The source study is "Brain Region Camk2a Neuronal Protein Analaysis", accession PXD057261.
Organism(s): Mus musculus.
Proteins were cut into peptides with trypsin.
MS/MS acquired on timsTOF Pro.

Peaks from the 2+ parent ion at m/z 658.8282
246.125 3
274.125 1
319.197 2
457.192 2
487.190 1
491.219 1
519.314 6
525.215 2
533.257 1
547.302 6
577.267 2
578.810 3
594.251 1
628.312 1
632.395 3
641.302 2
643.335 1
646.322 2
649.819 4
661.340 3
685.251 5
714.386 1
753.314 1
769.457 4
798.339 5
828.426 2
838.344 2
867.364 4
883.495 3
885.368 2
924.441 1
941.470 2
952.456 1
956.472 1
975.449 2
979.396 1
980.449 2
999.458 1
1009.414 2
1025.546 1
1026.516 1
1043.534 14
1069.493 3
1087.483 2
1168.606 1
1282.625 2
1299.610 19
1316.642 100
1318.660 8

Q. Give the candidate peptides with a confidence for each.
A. C[+57.0215]IC[+57.0215]NHLSLATK
Conf.: confident, 99%
Alternative assignments: -

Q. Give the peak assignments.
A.
* 319.197 = y3+
* 519.314 = y5+
* 632.395 = y6+
* 769.457 = y7+
* 883.495 = y8+
* 1043.534 = y9+
* 578.810 = y10++
* 274.125 = b2+
* 685.251 = b5+
* 798.339 = b6+
* 885.368 = b7+
* 1069.493 = b9+
* 1026.516 = y9-NH3+
* 867.364 = b7-H2O+
* 980.449 = b8-H2O+
* 491.219 = b8-NH3++
* 577.267 = b10-NH3++
* 246.125 = a2+
* 649.819 = precursor-H2O++
* 1316.642 = precursor+